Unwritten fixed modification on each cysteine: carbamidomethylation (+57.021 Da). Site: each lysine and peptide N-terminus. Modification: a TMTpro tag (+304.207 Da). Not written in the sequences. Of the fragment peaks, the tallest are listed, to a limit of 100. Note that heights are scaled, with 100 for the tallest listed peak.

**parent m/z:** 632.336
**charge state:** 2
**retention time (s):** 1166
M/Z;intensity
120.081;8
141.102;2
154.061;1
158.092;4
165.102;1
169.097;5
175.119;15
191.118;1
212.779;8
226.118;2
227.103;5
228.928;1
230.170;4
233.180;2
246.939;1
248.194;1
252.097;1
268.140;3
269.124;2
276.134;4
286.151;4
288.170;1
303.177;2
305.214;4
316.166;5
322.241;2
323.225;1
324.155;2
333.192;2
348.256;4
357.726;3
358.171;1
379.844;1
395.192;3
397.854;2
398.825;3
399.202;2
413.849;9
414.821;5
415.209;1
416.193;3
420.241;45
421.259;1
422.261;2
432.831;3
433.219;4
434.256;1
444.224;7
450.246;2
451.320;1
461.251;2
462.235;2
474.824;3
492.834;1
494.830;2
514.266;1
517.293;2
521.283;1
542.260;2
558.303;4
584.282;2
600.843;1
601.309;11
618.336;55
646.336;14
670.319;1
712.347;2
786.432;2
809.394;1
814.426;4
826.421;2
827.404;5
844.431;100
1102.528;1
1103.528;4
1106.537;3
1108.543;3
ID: DPEPAFQR
Est. probability: 99%
Modified residues: only the fixed ones
Formula: C50[13C]7H87N13[15N]2O17
Theoretical neutral mass: 1262.6580 Da
Cleavages seen: 7 of 7
Peak annotations: 175.12 -> y(1); 303.18 -> y(2); 450.25 -> y(3); 521.28 -> y(4); 618.34 -> y(5); 844.43 -> y(7); 420.24 -> b(1); 517.29 -> b(2); 646.34 -> b(3); 814.43 -> b(5); 158.09 -> y(1)-NH3; 286.15 -> y(2)-NH3; 433.22 -> y(3)-NH3; 601.31 -> y(5)-NH3; 826.42 -> y(7)-H2O; 827.40 -> y(7)-NH3; 786.43 -> a(5); 141.10 -> internal PA-CO; 169.10 -> internal PA; 227.10 -> internal PE; 276.13 -> internal FQ; 316.17 -> internal PAF; 324.16 -> internal PEP; 395.19 -> internal PEPA; 444.22 -> internal PAFQ; 542.26 -> internal PEPAF; 670.32 -> internal PEPAFQ; 120.08 -> imm. F; 305.21 -> whole tag

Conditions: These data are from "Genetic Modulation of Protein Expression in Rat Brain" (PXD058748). Derived from Rattus norvegicus. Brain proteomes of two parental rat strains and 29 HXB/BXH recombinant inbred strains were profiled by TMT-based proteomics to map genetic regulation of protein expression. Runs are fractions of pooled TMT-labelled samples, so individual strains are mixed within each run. The sample: material: whole brain. Proteins were digested with trypsin. Tandem mass spectra were obtained on Orbitrap Fusion by means of HCD fragmentation.